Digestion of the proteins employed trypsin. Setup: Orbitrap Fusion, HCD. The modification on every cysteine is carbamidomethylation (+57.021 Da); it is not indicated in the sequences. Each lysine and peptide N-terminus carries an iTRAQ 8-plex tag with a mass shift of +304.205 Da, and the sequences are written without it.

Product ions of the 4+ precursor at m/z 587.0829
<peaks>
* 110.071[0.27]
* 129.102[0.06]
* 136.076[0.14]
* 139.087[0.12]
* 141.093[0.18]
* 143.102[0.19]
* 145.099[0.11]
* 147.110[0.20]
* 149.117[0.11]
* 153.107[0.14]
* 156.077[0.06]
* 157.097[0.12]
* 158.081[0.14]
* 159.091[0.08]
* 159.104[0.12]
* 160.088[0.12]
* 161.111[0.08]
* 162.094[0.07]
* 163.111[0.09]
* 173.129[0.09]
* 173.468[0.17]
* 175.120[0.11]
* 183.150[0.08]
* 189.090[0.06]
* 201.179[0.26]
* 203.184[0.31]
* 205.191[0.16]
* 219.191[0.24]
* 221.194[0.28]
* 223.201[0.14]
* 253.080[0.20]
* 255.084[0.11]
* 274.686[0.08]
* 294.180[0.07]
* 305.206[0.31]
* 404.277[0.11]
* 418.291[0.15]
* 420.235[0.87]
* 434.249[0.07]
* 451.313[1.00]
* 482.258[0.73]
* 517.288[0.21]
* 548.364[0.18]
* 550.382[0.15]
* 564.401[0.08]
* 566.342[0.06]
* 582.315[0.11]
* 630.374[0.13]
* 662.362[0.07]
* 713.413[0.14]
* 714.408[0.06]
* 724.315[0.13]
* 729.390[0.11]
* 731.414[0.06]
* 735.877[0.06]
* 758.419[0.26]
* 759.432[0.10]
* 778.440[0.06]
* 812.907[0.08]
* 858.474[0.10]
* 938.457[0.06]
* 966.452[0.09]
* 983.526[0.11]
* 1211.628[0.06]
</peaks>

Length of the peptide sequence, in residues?
15 amino acid residues.

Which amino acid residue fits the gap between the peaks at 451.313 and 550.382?
The spacing comes out at 99.069. That corresponds to valine (V), residue mass 99.068.

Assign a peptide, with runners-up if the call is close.
DPITVPERPEDLEVK
Est. probability: 99%
Other contenders: none

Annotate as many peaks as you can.
b1 at 420.24, y1 at 451.31, b2 at 517.29, y2 at 550.38, b3 at 630.37, b4-H2O at 713.41, internal PERPED at 724.32, b4 at 731.41, y10++ at 758.42, y12++ at 858.47